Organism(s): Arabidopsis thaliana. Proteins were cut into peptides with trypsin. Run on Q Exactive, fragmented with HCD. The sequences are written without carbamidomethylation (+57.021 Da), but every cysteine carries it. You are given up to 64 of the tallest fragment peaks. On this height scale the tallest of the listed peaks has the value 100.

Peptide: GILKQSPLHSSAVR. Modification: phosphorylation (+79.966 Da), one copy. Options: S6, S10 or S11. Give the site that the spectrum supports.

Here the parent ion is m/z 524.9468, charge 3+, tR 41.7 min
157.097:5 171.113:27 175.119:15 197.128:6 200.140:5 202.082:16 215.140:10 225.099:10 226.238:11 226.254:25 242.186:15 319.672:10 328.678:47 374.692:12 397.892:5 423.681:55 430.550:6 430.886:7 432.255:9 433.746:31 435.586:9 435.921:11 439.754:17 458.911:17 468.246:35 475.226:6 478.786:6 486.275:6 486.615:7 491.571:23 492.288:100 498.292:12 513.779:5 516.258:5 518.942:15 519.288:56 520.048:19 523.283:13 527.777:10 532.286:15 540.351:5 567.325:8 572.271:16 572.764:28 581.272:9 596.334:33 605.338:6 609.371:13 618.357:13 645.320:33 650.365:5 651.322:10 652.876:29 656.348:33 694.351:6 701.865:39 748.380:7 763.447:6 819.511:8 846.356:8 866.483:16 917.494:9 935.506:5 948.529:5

The ion evidence from y6 2+ at 328.678, y5 at 519.288 and y6 at 656.348 matches a modified S6 and not a modification on S10. On the basis of y6 2+ at 328.678, y5 at 519.288 and y6 at 656.348, the site that fits is S6, not S11. The site is S6, that is, GILKQS(ph)PLHSSAVR.

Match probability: 0.99
Labelled peaks: 492.288: precursor-H3PO4 3+ | 519.288: y5 | 328.678: y6 2+ | 701.865: y12 2+ | 468.246: y12 3+ | 656.348: y6 | 645.320: y11 2+ | 596.334: y11-H3PO4 2+ | 433.746: y8 2+ | 652.876: y12-H3PO4 2+ | 572.764: y10-NH3 2+ | 171.113: b2 | 866.483: y8 | 572.271: y10-H2O 2+ | 242.186: int. LK | 175.119: y1 | 532.286: y10-H3PO4 2+ | 518.942: precursor-H2O 3+ | 609.371: b6-H3PO4 | 319.672: y6-H2O 2+ | 527.777: b9 2+ | 225.099: int. HS | 432.255: y4 | 581.272: y10 2+ | 917.494: b8 | 819.511: b8-H3PO4 | 430.886: y11 3+ 13C | 430.550: y11 3+ | 478.786: b9-H3PO4 2+ | 935.506: y9-H3PO4 | 540.351: b5